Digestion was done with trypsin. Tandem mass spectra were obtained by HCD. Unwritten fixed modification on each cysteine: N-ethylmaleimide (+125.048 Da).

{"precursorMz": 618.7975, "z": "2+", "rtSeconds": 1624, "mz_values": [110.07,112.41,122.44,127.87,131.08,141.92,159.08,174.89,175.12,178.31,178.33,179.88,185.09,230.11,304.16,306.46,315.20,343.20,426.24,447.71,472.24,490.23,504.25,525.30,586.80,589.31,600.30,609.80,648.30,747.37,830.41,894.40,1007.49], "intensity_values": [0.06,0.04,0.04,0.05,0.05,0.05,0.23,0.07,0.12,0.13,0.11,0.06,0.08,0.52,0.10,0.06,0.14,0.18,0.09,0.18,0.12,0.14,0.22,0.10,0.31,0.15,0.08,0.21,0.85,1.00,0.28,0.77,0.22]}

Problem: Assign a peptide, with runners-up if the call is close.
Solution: TGALM(+15.99)VSQEER [secure]

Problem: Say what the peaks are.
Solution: 131.08 a2 | 159.08 b2 | 175.12 y1 | 230.11 b3 | 304.16 y2 | 315.20 a4 | 343.20 b4 | 426.24 b5-CH4SO | 447.71 y7 2+ | 490.23 b5 | 504.25 y8 2+ | 525.30 b6-CH4SO | 586.80 p-CH4SO 2+ | 589.31 b6 | 609.80 p-H2O 2+ | 648.30 y5 | 747.37 y6 | 830.41 y7-CH4SO | 894.40 y7 | 1007.49 y8